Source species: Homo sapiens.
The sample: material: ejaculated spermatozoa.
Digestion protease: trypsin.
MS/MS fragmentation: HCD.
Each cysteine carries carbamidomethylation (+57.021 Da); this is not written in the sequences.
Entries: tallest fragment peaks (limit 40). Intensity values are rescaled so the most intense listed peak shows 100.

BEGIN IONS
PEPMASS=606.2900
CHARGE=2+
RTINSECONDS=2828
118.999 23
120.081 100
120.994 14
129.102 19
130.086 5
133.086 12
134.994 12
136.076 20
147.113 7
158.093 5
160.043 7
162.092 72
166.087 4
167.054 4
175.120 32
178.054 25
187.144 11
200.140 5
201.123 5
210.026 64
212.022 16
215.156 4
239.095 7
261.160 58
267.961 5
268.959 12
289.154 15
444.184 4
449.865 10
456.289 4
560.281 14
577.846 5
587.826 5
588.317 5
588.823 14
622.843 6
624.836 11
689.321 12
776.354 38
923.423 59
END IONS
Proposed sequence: [Acetyl]-FVFSEVNGDR
Confidence: 0.99
Chemical formula: C54H78N14O18
Calculated mass: 1210.5619 Da
Precursor error: +3.0 ppm
Matched intensity: 54%
Protein match: Protein-glutamine gamma-glutamyltransferase 4 (TGM4, P49221)
Location: 384-393
Order taken from the database: F1-V2, V6-D9
What each peak is: immonium F 120.08, y_1-NH3 158.09, a_1 162.09, y_1 175.12, a_2 261.16, b_2 289.15, y_4-NH3 444.18, y_5 560.28, y_6 689.32, y_7 776.35, y_8 923.42